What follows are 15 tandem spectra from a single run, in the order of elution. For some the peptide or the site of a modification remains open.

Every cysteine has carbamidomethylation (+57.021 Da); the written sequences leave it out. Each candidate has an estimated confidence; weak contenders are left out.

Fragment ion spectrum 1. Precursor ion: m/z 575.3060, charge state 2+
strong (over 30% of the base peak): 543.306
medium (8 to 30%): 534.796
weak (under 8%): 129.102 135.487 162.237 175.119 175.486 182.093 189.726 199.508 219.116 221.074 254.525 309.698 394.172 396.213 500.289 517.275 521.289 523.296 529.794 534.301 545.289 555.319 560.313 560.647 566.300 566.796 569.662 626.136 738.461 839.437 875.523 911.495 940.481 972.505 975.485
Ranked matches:
- KTEALRM[Oxidation]ER (confidence 35%)
- KTEAIRM[Oxidation]ER (confidence 35%)
The sequence fits with Ile and with Leu.
Fragment matches (best match): y_1 (175.119), y_6++ (396.213), b_5 (543.306), b_8 (975.485), b_8-CH4SO (911.495), p-H2O++ (566.300), p-NH3++ (566.796)

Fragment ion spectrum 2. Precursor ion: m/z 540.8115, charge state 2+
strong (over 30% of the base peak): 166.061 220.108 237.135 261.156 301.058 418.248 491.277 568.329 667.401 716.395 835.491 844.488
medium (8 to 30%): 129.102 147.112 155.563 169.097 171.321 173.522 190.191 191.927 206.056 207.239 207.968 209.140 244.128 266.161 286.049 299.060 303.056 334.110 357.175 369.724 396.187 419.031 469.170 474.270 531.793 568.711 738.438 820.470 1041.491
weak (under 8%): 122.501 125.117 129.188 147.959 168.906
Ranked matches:
- VHKIENVNK (confidence 99%)
Chemical formula: C47H81N15O14
Precursor mass error: -0.3 ppm
Residues whose order the peaks leave open: I4-E5, N6-V7
Fragment matches: y_1 (147.112), y_2 (261.156), y_4 (474.270), y_6 (716.395), y_7 (844.488), y_8++ (491.277), b_2 (237.135), b_7 (820.470), y_1-H2O (129.102), y_2-NH3 (244.128), a_2 (209.140), internal IEN (357.175)
Apparently also in the isolation window: SGTPAVGAHRK, charge 2, m/z 540.80; its peaks: y_5 (568.329), y_6 (667.401), y_7 (738.438), y_8 (835.491)

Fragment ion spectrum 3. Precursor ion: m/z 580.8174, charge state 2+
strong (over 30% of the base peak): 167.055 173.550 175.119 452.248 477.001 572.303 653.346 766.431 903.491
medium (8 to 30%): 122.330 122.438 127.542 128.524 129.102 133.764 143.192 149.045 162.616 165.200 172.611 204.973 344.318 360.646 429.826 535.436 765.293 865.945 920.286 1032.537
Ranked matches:
- KEHLNNHIR (confidence 99%)
Chemical formula: C49H81N19O14
Precursor mass error: -0.7 ppm
Residues whose order the peaks leave open: N5-I8
Fragment matches: y_1 (175.119), y_5 (653.346), y_6 (766.431), y_7 (903.491), y_7++ (452.248), y_8 (1032.537), p-NH3++ (572.303)

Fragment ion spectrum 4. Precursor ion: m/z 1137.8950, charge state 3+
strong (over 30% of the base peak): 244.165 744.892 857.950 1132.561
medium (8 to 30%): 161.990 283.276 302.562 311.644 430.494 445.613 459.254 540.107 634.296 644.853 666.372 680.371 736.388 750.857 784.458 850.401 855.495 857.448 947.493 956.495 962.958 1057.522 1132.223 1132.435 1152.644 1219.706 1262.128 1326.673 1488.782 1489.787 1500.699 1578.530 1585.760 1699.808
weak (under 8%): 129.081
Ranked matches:
- APPRPHKAPAQHAEPQPTPEQQQQSSESQPK (confidence 90%)
Chemical formula: C145H227N47O49
Precursor mass error: -2.5 ppm
Residues whose order the peaks leave open: A1-K7, P9-H12, P15-Q16, P17-T18, P19-E27, S28-Q29, P30-K31
Fragment matches: y_2 (244.165), y_4 (459.254), y_13 (1500.699), y_13++ (750.857), b_7 (784.458), b_8 (855.495), b_12++ (644.853), b_13++ (680.371), b_14 (1488.782), b_14++ (744.892), b_16++ (857.448), b_18++ (956.495), b_14-NH3++ (736.388), b_18-H2O++ (947.493), p-NH3+++ (1132.223), internal PAQHAE (634.296), p-NH3+++ isotope (1132.561), b_14 isotope (1489.787)

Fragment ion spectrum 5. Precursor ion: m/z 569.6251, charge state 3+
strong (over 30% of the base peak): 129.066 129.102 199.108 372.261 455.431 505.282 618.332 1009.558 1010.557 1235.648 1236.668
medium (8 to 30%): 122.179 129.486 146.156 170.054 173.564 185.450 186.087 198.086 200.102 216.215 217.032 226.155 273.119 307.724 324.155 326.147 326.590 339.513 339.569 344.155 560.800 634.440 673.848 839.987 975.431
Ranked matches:
- GAGSAQPEPQHFQPKK (confidence 90%)
Chemical formula: C75H115N23O23
Precursor mass error: -0.1 ppm
Residues whose order the peaks leave open: G1-A2, P7-E8, P9-Q13, P14-K16
Fragment matches: y_3 (372.261), y_8 (1009.558), y_8++ (505.282), y_10 (1235.648), y_10++ (618.332), b_2 (129.066), b_3 (186.087), b_4 (273.119), b_5 (344.155), y_1-H2O (129.102), y_9-H2O++ (560.800), y_11-NH3++ (673.848), b_5-H2O (326.147), internal AQ (200.102), internal PK (226.155), internal PEP (324.155), y_8 isotope (1010.557)

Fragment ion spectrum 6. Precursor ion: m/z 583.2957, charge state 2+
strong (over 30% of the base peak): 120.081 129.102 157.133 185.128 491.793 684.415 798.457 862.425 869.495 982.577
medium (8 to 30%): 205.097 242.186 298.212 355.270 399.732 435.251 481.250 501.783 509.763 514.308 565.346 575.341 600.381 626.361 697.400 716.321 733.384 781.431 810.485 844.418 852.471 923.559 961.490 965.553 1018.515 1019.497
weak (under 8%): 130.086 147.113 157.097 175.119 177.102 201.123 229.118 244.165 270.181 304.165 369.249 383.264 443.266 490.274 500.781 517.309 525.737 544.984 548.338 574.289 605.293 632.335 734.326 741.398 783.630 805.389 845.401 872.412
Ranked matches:
- FGVETDRVDK (confidence 99%)
Chemical formula: C50H80N14O18
Precursor mass error: -0.6 ppm
Residues whose order the peaks leave open: V8-D9
Fragment matches: y_1 (147.113), y_4 (517.309), y_5 (632.335), y_6 (733.384), y_7 (862.425), y_8 (961.490), y_8++ (481.250), y_9 (1018.515), y_9++ (509.763), b_2 (205.097), b_3 (304.165), b_7 (805.389), y_1-H2O (129.102), y_1-NH3 (130.086), y_7-H2O (844.418), y_7-NH3 (845.401), a_2 (177.102), p-H2O++ (574.289), F immonium (120.081)
Apparently also in the isolation window: AIIANGINRPK, charge 2, m/z 583.85; its peaks: b_2 (185.128), y_2 (244.165), b_3 (298.212), b_4 (369.249), y_4 (514.308), y_6 (684.415), y_7 (798.457), y_8 (869.495), y_9 (982.577)

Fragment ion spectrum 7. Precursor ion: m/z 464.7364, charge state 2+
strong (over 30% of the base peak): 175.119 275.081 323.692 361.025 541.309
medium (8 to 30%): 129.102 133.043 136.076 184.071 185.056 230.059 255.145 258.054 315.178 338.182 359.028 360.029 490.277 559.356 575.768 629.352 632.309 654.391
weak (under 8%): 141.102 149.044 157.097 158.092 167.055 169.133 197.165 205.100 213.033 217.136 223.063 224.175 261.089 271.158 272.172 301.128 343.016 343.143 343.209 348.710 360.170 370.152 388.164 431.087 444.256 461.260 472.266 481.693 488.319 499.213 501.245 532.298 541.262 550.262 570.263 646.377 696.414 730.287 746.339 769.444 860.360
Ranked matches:
- CNIPTAPR (confidence 99%)
Chemical formula: C38H65N13O12S
Precursor mass error: -1.5 ppm
Residues whose order the peaks leave open: C1-N2
Fragment matches: y_1 (175.119), y_2 (272.172), y_3 (343.209), y_4 (444.256), y_5 (541.309), y_5++ (271.158), y_6 (654.391), b_2 (275.081), b_3 (388.164), y_1-NH3 (158.092), y_2-NH3 (255.145), b_2-NH3 (258.054), b_3-H2O (370.152), a_1 (133.043), a_3 (360.170)

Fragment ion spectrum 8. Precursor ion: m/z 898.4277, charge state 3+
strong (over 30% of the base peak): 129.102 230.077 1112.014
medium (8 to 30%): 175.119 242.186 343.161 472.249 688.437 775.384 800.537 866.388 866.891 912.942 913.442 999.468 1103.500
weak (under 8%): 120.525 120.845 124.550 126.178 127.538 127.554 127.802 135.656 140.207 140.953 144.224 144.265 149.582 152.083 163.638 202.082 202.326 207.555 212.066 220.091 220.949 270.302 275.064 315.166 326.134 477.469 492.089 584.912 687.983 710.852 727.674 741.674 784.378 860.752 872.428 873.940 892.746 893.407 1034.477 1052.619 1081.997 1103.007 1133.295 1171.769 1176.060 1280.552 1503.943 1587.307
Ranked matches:
- DNLKPEGDFEQPKHDEWRPAER (confidence 90%)
Chemical formula: C117H173N35O39
Precursor mass error: -0.6 ppm
Residues whose order the peaks leave open: D1-N2, P5-D8, F9-Q11, P12-R18, P19-E21
Fragment matches: y_1 (175.119), y_4 (472.249), y_11++ (710.852), y_14++ (912.942), y_18++ (1112.014), y_19++ (1176.060), y_19+++ (784.378), b_2 (230.077), b_3 (343.161), y_18-NH3++ (1103.500), b_2-H2O (212.066), b_3-NH3 (326.134), b_15-H2O++ (866.891), b_18-NH3++ (1103.007), a_2 (202.082), a_3 (315.166), p-NH3+++ (892.746), internal LK (242.186), y_14++ isotope (913.442)

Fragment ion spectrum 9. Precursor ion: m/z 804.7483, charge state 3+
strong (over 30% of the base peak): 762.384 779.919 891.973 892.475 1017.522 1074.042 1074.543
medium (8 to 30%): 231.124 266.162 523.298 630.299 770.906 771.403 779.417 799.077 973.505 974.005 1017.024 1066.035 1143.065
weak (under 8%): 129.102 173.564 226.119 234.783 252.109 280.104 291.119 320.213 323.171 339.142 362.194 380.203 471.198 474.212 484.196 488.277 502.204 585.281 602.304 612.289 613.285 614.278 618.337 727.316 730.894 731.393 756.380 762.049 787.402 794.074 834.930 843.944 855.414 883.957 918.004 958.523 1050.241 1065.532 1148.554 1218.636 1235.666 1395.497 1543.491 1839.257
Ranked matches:
- KHNSYPQPPQPYPAQRPPGPR (confidence 90%)
Chemical formula: C109H162N34O29
Precursor mass error: -0.7 ppm
Residues whose order the peaks leave open: P6-Q7, P9-Q10, P11-Y12, P13-R16, P17-R21
Fragment matches: y_5 (523.298), y_9++ (488.277), y_11 (1235.666), y_11++ (618.337), y_13++ (730.894), y_14++ (779.417), y_16++ (891.973), y_17++ (973.505), y_18++ (1017.024), y_19++ (1074.042), y_20+++ (762.049), b_2 (266.162), b_3 (380.203), b_5 (630.299), b_7 (855.414), y_9-NH3 (958.523), y_11-NH3 (1218.636), y_14-NH3++ (770.906), y_15-NH3++ (834.930), y_19-NH3++ (1065.532), b_3-H2O (362.194), b_5-H2O (612.289), a_5 (602.304), p-NH3+++ (799.077), internal PQP (323.171), internal HNS (339.142), internal HNSY (502.204), y_13++ isotope (731.393), y_14-NH3++ isotope (771.403), y_14++ isotope (779.919), y_16++ isotope (892.475), y_17++ isotope (974.005), y_19-NH3++ isotope (1066.035), y_19++ isotope (1074.543)

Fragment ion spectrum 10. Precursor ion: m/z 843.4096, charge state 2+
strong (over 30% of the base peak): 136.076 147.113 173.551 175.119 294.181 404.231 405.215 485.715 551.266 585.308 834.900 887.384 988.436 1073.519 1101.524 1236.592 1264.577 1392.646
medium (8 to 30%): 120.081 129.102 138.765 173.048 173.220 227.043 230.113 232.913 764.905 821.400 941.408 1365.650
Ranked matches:
- TQQERDETLYQFK (confidence 99%)
Chemical formula: C73H112N20O26
Precursor mass error: -0.6 ppm
Residues whose order the peaks leave open: T1-Q2, Q3-E7
Fragment matches: y_1 (147.113), y_2 (294.181), y_4 (585.308), b_2 (230.113), b_7 (887.384), b_8 (988.436), b_9 (1101.524), b_9++ (551.266), b_10 (1264.577), b_11 (1392.646), y_1-H2O (129.102), y_3-H2O (404.231), y_3-NH3 (405.215), b_8-H2O++ (485.715), a_9 (1073.519), a_10 (1236.592), p-NH3++ (834.900), F immonium (120.081), Y immonium (136.076)

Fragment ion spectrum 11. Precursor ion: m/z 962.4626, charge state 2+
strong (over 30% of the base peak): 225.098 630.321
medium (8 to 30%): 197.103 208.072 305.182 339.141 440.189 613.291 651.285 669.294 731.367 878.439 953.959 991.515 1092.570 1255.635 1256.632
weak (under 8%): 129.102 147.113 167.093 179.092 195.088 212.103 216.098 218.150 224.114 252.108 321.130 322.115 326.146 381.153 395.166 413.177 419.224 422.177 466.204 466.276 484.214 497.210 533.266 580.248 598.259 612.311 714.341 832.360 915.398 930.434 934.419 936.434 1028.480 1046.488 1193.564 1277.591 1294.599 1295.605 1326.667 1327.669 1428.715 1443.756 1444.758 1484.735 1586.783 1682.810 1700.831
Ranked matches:
- SHNTGTAYTLFTPNNSAK (confidence 99%)
Chemical formula: C83H126N24O29
Precursor mass error: -0.8 ppm
Residues whose order the peaks leave open: S1-H2
Fragment matches: y_1 (147.113), y_2 (218.150), y_3 (305.182), y_4 (419.224), y_5 (533.266), y_6 (630.321), y_7 (731.367), y_8 (878.439), y_9 (991.515), y_10 (1092.570), y_11 (1255.635), y_12 (1326.667), y_14 (1484.735), b_2 (225.098), b_3 (339.141), b_4 (440.189), b_5 (497.210), b_6 (598.259), b_7 (669.294), b_8 (832.360), b_10 (1046.488), b_11 (1193.564), b_12 (1294.599), y_1-H2O (129.102), y_6-H2O (612.311), y_6-NH3 (613.291), y_7-NH3 (714.341), y_16-NH3 (1682.810), b_3-H2O (321.130), b_3-NH3 (322.115), b_4-H2O (422.177), b_6-H2O (580.248), b_7-H2O (651.285), b_9-H2O (915.398), b_10-H2O (1028.480), a_2 (197.103), internal PN (212.103), internal NT (216.098), internal HN-CO (224.114), internal HN (252.108), internal PNN (326.146), internal PNNS (413.177), internal PNNSA (484.214), y_11 isotope (1256.632), b_12 isotope (1295.605), y_12 isotope (1327.669)

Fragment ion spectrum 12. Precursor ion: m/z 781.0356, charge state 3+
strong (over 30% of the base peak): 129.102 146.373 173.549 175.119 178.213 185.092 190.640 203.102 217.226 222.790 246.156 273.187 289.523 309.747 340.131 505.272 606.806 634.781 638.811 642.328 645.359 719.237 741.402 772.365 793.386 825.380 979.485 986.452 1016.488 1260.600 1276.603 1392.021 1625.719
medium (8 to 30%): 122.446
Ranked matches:
- TTTTSTVMGNAPFGSM[Oxidation]VHGATTR (confidence 55%)
- TTTTSTVM[Oxidation]GNAPFGSMVHGATTR (confidence 35%)
Same sequence; the site is what is uncertain.
Fragment matches (best match): y_1 (175.119), y_5 (505.272), y_6 (642.328), y_7 (741.402), y_12 (1276.603), y_12++ (638.811), y_16++ (825.380), b_2 (203.102), y_12-CH4SO++ (606.806), b_2-H2O (185.092)

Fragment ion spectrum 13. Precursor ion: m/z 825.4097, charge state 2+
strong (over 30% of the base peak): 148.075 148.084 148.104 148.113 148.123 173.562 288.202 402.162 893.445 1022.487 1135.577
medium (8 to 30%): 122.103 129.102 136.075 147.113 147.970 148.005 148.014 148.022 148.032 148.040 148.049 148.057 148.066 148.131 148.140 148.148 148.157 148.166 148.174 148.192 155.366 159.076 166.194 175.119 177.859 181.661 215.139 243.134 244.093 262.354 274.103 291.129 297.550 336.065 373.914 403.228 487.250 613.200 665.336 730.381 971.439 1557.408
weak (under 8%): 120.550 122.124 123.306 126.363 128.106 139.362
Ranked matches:
- TGDQILEYNNVDLR (confidence 99%)
Chemical formula: C70H112N20O26
Precursor mass error: -0.5 ppm
Residues whose order the peaks leave open: T1-G2, N9-V11
Fragment matches: y_1 (175.119), y_2 (288.202), y_3 (403.228), y_6 (730.381), y_7 (893.445), y_8 (1022.487), y_9 (1135.577), b_2 (159.076), b_3 (274.103), b_4 (402.162), Y immonium (136.075)

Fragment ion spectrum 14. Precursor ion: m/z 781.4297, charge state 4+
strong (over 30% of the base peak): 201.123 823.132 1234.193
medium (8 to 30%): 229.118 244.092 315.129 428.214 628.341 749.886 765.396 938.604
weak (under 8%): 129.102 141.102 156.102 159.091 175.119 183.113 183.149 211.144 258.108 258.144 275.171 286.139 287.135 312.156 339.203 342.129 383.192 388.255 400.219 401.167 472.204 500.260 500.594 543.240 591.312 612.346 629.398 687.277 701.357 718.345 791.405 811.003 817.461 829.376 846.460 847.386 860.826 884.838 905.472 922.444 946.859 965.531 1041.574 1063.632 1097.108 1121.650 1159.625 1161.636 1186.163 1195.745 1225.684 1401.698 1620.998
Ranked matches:
- DIGDAALPEDFTKEPSKLEKPVILQIQK (confidence 90%)
Chemical formula: C141H232N34O45
Precursor mass error: -0.4 ppm
Residues whose order the peaks leave open: D1-I2, P8-D10, F11-E14, P15-L18, E19-K20, P21-I23, L24-Q25, Q27-K28
Fragment matches: y_2 (275.171), y_3 (388.255), y_5 (629.398), y_8 (938.604), y_10 (1195.745), y_14 (1620.998), y_14++ (811.003), y_18++ (1063.632), y_21++ (1234.193), y_21+++ (823.132), y_22+++ (860.826), y_26+++ (965.531), b_2 (229.118), b_3 (286.139), b_4 (401.167), b_5 (472.204), b_6 (543.240), y_1-H2O (129.102), y_21-NH3++ (1225.684), a_2 (201.123), a_3 (258.144), p+++ (1041.574), internal LP-CO (183.149), internal LP (211.144), internal GDA (244.092), internal DAA (258.108), internal GDAA (315.129), internal PED (342.129), internal PEDFTK (718.345)

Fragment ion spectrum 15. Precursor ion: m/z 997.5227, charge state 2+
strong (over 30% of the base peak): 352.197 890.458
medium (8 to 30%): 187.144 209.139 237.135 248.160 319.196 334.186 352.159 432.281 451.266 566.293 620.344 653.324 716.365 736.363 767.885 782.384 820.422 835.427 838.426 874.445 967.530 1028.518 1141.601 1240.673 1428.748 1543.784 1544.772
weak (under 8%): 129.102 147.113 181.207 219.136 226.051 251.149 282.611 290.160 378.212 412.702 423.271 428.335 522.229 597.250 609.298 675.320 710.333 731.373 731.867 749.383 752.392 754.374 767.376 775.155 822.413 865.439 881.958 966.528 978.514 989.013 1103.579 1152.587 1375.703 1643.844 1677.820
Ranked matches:
- TIHVDSTVLHAAEGMLATK (confidence 99%)
Chemical formula: C86H144N24O28S
Precursor mass error: +0.3 ppm
Residues whose order the peaks leave open: T1-I2
Fragment matches: y_1 (147.113), y_2 (248.160), y_3 (319.196), y_4 (432.281), y_6 (620.344), y_7 (749.383), y_8 (820.422), y_10 (1028.518), y_11 (1141.601), y_12 (1240.673), y_14 (1428.748), y_15 (1543.784), y_17++ (890.458), b_3 (352.197), b_4 (451.266), b_5 (566.293), b_6 (653.324), b_7 (754.374), b_9 (966.528), b_10 (1103.579), b_14++ (716.365), b_16++ (838.426), y_1-H2O (129.102), y_7-H2O (731.373), b_3-H2O (334.186), b_7-H2O (736.363), b_8-H2O (835.427), a_2 (187.144), a_4 (423.271), p-NH3++ (989.013), internal HV-CO (209.139), internal HV (237.135), internal IH (251.149), internal HVD (352.159)

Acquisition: Peptides were produced with trypsin as the protease. Acquisition instrument: Orbitrap Fusion.